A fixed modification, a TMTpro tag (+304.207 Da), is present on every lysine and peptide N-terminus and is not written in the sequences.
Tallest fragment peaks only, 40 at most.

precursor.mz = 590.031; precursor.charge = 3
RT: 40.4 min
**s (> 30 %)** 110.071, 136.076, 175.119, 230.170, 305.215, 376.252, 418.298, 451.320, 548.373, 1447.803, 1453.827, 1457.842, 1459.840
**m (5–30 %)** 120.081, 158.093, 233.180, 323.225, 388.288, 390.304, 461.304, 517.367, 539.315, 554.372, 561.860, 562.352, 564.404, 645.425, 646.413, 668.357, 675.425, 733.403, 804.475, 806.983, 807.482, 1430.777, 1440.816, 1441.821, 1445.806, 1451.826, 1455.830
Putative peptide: LNKASINMLR
Reliability: 0.99
Competing matches: none in contention
Theoretical neutral mass: 1767.0686 Da | Explained intensity: 25% | From protein: Large ribosomal subunit protein uL30 (RPL7, P18124) | Precursor neutral mass: 1767.071 Da | Order not fixed by the main ion series: N2-A4, I6-N7, M8-L9
Identified fragments: y1 (175.119), y6 (733.403), b1 (418.298), b5(2+) (561.860), b7(2+) (675.425), y1-NH3 (158.093), a1 (390.304), whole tag (305.215)

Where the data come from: Sample species: Homo sapiens. Sample details: strain: LNCaP; material: nuclear lysate. Enzyme: trypsin. Tandem mass spectra were obtained on Orbitrap Exploris 480 by means of HCD fragmentation.